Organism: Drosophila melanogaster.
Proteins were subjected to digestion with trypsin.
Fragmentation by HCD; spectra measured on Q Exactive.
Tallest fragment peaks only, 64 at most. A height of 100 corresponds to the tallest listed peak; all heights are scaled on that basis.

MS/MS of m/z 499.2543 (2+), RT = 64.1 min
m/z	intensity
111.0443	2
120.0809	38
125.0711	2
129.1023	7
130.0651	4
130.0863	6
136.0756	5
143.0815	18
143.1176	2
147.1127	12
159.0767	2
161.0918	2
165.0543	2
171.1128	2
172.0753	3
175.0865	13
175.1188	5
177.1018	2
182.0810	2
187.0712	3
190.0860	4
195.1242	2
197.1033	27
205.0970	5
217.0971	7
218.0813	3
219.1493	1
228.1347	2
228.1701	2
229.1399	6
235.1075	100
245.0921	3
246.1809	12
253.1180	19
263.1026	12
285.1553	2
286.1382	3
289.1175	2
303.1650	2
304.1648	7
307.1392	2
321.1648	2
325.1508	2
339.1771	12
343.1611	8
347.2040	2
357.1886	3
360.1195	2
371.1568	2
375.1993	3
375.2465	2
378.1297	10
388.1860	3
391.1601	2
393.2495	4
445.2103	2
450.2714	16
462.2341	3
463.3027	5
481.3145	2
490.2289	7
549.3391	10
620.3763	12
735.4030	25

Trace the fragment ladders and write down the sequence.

A neutral mass of 996.494 Da follows from the precursor at m/z 499.2543 with charge 2+.

Stepping through the y ions from the C-terminus, beginning from water plus a proton (19.018):
y1 147.1127: +128.0949 = K
y2 246.1809: +99.0682 = V
y3 393.2495: +147.0686 = F
y4 450.2714: +57.0219 = G
y5 549.3391: +99.0677 = V
y6 620.3763: +71.0372 = A
y7 735.4030: +115.0267 = D
Delta (MH+ - last y): 262.10 = possibly D + F, or M + M

In the b series, reading runs from the N-terminus and begins at a proton (1.007):
b2 263.1026: +262.0953 = possibly D + F, or M + M
b3 378.1297: +115.0271 = D

Sequence with mass gaps: (262.0953 Da)DAVGFVK.

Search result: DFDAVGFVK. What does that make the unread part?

262.0953: DF, 262.095 by calculation
Calculated mass 996.492 Da; observed 996.494 Da.

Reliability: 99%
Annotation: 147.1127 y1, 246.1809 y2, 393.2495 y3, 450.2714 y4, 549.3391 y5, 620.3763 y6, 735.4030 y7, 263.1026 b2, 378.1297 b3, 129.1023 y1-H2O, 130.0863 y1-NH3, 228.1701 y2-H2O, 245.0921 b2-H2O, 360.1195 b3-H2O, 235.1075 a2, 143.1176 AV-CO internal, 159.0767 DA-CO internal, 171.1128 AV internal, 177.1018 GF-CO internal, 187.0712 DA internal, 205.0970 GF internal, 228.1347 AVG internal, 286.1382 DAV internal, 304.1648 VGF internal, 343.1611 DAVG internal, 375.1993 AVGF internal, 120.0809 imm. F